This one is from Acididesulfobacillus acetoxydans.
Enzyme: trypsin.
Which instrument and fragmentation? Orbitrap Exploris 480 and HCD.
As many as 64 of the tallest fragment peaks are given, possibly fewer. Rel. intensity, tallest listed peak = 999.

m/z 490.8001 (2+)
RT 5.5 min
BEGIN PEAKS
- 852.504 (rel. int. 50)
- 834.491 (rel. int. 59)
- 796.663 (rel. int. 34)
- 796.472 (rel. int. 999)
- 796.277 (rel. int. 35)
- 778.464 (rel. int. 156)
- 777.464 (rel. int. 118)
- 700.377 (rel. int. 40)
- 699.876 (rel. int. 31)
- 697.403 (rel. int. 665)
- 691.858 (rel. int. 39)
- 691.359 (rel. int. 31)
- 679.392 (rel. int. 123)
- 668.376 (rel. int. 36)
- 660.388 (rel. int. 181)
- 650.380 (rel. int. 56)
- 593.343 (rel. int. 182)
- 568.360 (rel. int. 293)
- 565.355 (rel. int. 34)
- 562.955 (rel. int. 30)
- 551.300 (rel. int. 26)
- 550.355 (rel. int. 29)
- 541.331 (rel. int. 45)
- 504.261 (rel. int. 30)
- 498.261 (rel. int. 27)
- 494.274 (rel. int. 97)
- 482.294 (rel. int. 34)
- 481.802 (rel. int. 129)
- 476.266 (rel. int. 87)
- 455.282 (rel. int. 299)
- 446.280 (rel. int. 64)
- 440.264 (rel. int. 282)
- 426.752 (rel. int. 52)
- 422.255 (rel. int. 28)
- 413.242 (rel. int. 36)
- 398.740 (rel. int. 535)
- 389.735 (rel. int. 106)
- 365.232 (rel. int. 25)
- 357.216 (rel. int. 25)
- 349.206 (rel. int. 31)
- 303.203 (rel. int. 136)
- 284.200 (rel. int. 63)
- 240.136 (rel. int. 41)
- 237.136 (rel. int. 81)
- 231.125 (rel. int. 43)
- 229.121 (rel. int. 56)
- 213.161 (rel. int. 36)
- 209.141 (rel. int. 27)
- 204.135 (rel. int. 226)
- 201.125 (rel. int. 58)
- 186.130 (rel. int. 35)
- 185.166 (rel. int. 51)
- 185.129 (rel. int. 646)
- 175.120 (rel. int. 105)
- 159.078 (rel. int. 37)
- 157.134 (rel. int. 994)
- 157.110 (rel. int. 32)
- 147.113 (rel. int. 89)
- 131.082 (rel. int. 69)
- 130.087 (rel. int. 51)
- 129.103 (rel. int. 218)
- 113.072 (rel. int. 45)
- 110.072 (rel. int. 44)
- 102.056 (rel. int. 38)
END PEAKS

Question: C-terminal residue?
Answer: Lysine, written K.

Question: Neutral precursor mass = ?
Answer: With 1.00728 as the proton mass, (m/z − 1.00728) × 2 = 979.586 Da.

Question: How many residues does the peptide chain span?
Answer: It contains 9 residues.

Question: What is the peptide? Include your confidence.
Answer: ALVEKHVGK
Posterior probability: 99%

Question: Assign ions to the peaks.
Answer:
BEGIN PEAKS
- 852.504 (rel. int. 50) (?)
- 834.491 (rel. int. 59) (b8)
- 796.663 (rel. int. 34) (?)
- 796.472 (rel. int. 999) (y7)
- 796.277 (rel. int. 35) (?)
- 778.464 (rel. int. 156) (y7-H2O)
- 777.464 (rel. int. 118) (b7)
- 700.377 (rel. int. 40) (?)
- 699.876 (rel. int. 31) (?)
- 697.403 (rel. int. 665) (y6)
- 691.858 (rel. int. 39) (?)
- 691.359 (rel. int. 31) (?)
- 679.392 (rel. int. 123) (y6-H2O)
- 668.376 (rel. int. 36) (?)
- 660.388 (rel. int. 181) (b6-H2O)
- 650.380 (rel. int. 56) (?)
- 593.343 (rel. int. 182) (?)
- 568.360 (rel. int. 293) (y5)
- 565.355 (rel. int. 34) (?)
- 562.955 (rel. int. 30) (?)
- 551.300 (rel. int. 26) (?)
- 550.355 (rel. int. 29) (?)
- 541.331 (rel. int. 45) (?)
- 504.261 (rel. int. 30) (?)
- 498.261 (rel. int. 27) (?)
- 494.274 (rel. int. 97) (internal-VEKH)
- 482.294 (rel. int. 34) (?)
- 481.802 (rel. int. 129) (?)
- 476.266 (rel. int. 87) (?)
- 455.282 (rel. int. 299) (y8²⁺)
- 446.280 (rel. int. 64) (y8-H2O²⁺)
- 440.264 (rel. int. 282) (y4)
- 426.752 (rel. int. 52) (?)
- 422.255 (rel. int. 28) (y4-H2O)
- 413.242 (rel. int. 36) (b4)
- 398.740 (rel. int. 535) (y7²⁺)
- 389.735 (rel. int. 106) (y7-H2O²⁺)
- 365.232 (rel. int. 25) (internal-KHV)
- 357.216 (rel. int. 25) (internal-VEK)
- 349.206 (rel. int. 31) (y6²⁺)
- 303.203 (rel. int. 136) (y3)
- 284.200 (rel. int. 63) (b3)
- 240.136 (rel. int. 41) (?)
- 237.136 (rel. int. 81) (internal-HV)
- 231.125 (rel. int. 43) (?)
- 229.121 (rel. int. 56) (internal-VE)
- 213.161 (rel. int. 36) (internal-LV)
- 209.141 (rel. int. 27) (internal-HV-CO)
- 204.135 (rel. int. 226) (y2)
- 201.125 (rel. int. 58) (internal-VE-CO)
- 186.130 (rel. int. 35) (?)
- 185.166 (rel. int. 51) (internal-LV-CO)
- 185.129 (rel. int. 646) (b2)
- 175.120 (rel. int. 105) (?)
- 159.078 (rel. int. 37) (?)
- 157.134 (rel. int. 994) (a2)
- 157.110 (rel. int. 32) (?)
- 147.113 (rel. int. 89) (y1)
- 131.082 (rel. int. 69) (?)
- 130.087 (rel. int. 51) (y1-NH3)
- 129.103 (rel. int. 218) (y1-H2O)
- 113.072 (rel. int. 45) (?)
- 110.072 (rel. int. 44) (imm. H)
- 102.056 (rel. int. 38) (imm. E)
END PEAKS

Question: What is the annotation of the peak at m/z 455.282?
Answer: The peak at m/z 455.282 is y8²⁺: the last 8 residues (LVEKHVGK), charge 2+.

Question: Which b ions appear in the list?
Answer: b2, b3, b4, b7 and b8.

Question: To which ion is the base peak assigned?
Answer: Peak at m/z 796.472, assigned y7: the last 7 residues (VEKHVGK), charge 1+.

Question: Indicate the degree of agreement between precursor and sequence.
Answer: The calculated m/z equals 490.7980; accordingly, the error equals +4.3 ppm.